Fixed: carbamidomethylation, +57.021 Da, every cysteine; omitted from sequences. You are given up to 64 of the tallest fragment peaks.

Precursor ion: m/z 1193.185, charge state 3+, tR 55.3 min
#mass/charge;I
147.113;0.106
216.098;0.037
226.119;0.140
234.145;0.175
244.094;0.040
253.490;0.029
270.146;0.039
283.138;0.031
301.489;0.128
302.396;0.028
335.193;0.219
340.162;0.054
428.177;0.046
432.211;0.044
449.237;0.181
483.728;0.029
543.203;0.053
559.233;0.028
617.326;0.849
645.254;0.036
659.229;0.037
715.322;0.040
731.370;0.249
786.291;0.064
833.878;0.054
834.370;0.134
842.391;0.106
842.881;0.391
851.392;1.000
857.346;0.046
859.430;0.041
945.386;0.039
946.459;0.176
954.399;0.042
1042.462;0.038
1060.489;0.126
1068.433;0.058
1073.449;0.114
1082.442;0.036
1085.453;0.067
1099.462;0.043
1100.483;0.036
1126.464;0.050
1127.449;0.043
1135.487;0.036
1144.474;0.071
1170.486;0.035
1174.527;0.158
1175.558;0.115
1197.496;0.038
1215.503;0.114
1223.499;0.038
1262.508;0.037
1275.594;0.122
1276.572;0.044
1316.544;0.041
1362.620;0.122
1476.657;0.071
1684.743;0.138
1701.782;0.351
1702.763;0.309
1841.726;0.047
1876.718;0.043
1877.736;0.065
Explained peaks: y1 (147.113) | y2 (234.145) | y3 (335.193) | y4 (449.237) | y6 (617.326) | y7 (731.370) | y8 (859.430) | y9 (946.459) | y10 (1060.489) | y11 (1174.527) | y12 (1275.594) | y13 (1362.620) | y14 (1476.657) | y16 (1701.782) | y16++ (851.392) | b7 (715.322) | b9 (945.386) | b10 (1073.449) | b11 (1144.474) | b12 (1215.503) | b13 (1316.544) | y4-NH3 (432.211) | y8-NH3 (842.391) | y16-NH3 (1684.743) | y16-NH3++ (842.881) | b3-H2O (270.146) | b11-H2O (1126.464) | b11-NH3 (1127.449) | b12-H2O (1197.496) | int. TN (216.098) | int. PQ (226.119) | int. DQ (244.094) | int. NPA (283.138) | int. PQN (340.162) | int. PTDN (428.177) | int. PTDND (543.203)
Potential peptides:
1. ISSPTDNDDQAATTNESEPQNSTNNSQNPANTSK | 99%
Modifications: none; Formula: C139H221N45O66; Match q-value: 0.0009; Protein: Zinc finger E-box-binding homeobox 1 (ZEB1, P36197); Protein's organism: Gallus gallus; Neutral mass: 3576.533 Da; Order not shown by the fragments: I1-N7, T14-E18, P19-Q20, P29-A30

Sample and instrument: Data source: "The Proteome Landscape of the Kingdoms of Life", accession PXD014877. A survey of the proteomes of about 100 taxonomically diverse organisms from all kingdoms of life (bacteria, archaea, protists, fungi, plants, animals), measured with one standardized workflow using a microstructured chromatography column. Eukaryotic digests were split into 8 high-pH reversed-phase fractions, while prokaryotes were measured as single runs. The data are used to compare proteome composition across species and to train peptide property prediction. Recorded for this sample: organism: Gallus gallus; fraction: high-pH fraction 7. Proteolysis was carried out with trypsin. For these measurements the instrument was Q Exactive and fragmentation was done by HCD.